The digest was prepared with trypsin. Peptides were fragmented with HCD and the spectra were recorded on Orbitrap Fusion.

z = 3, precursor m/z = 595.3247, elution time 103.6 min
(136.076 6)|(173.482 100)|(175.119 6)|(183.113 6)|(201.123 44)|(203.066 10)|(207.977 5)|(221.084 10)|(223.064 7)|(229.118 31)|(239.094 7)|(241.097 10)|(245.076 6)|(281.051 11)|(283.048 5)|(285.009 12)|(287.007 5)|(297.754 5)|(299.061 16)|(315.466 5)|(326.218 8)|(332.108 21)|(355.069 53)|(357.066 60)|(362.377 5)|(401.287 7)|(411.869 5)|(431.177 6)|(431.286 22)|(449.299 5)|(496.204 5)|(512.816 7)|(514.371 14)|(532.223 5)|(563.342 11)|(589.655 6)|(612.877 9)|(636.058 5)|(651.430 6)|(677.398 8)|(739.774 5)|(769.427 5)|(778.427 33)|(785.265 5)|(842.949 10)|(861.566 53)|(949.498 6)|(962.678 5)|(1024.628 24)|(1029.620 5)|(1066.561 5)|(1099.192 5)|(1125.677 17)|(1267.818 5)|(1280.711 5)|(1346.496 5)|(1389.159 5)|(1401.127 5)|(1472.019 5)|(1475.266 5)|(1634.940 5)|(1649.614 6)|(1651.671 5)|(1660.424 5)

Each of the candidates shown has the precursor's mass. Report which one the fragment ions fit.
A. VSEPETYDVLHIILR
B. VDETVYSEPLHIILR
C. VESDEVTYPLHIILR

Choice C, VESDEVTYPLHIILR.

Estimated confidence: 99%
Annotation: immonium Y 136.076 | y1 175.119 | a2 201.123 | SD internal 203.066 | b2 229.118 | DE internal 245.076 | y5++ 326.218 | ESD internal 332.108 | y3 401.287 | b4 431.177 | y7++ 431.286 | y8++ 512.816 | y4 514.371 | y9++ 563.342 | y10++ 612.877 | y5 651.430 | y11++ 677.398 | y13-H2O++ 769.427 | y13++ 778.427 | y14++ 842.949 | y7 861.566 | y8 1024.628 | y9 1125.677